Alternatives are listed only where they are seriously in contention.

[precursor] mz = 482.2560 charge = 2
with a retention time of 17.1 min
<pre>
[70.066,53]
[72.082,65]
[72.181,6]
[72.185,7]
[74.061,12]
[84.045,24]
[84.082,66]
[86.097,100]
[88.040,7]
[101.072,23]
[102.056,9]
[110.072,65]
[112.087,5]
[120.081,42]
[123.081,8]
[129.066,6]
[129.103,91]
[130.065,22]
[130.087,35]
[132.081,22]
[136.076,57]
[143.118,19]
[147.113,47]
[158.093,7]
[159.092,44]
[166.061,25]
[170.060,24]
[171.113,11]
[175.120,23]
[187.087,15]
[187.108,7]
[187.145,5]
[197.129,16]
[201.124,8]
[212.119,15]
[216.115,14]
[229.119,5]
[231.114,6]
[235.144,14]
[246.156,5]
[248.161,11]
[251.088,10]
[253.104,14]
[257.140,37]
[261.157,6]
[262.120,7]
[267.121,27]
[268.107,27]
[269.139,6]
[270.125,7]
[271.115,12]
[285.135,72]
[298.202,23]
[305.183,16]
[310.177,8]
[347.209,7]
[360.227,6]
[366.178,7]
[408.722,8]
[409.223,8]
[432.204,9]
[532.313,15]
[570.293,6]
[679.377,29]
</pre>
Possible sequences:
* FHFGGIGTK - very high, 99%
PTMs: none
Chemical formula: C46H66N12O11
Mass error: +0.0 ppm
Intensity explained: 50%
Annotation: 147.113 [y(1)], 248.161 [y(2)], 305.183 [y(3)], 532.313 [y(6)], 679.377 [y(7)], 408.722 [y(8)++], 285.135 [b(2)], 432.204 [b(3)], 129.103 [y(1)-H2O], 130.087 [y(1)-NH3], 201.124 [y(4)-NH3++], 267.121 [b(2)-H2O], 257.140 [a(2)], 262.120 [int FGG], 74.061 [T immonium], 84.082 [K-NH3 immonium], 86.097 [L/I immonium], 110.072 [H immonium], 120.081 [F immonium], 409.223 [y(8)++ M+1]

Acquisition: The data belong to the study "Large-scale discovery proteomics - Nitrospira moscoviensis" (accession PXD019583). The analysed material came from Nitrospira moscoviensis. Deep discovery proteomics of the nitrite-oxidizing bacterium Nitrospira moscoviensis grown on nitrite in a membrane bioreactor, to confirm expression of a genome-scale metabolic model. A soluble/whole-cell protein digest was split into 8 high pH reversed-phase fractions, and a membrane protein fraction was digested with five protease schemes; each was injected in duplicate. Recorded for this sample: strain: M-1; genome: NZ_CP011801.1; material: cells; medium: NOB mineral salts medium with nitrite; setting: membrane bioreactor, steady state; extract: membrane protein fraction (DDM solubilised). Proteolysis: trypsin. Acquired on Q Exactive.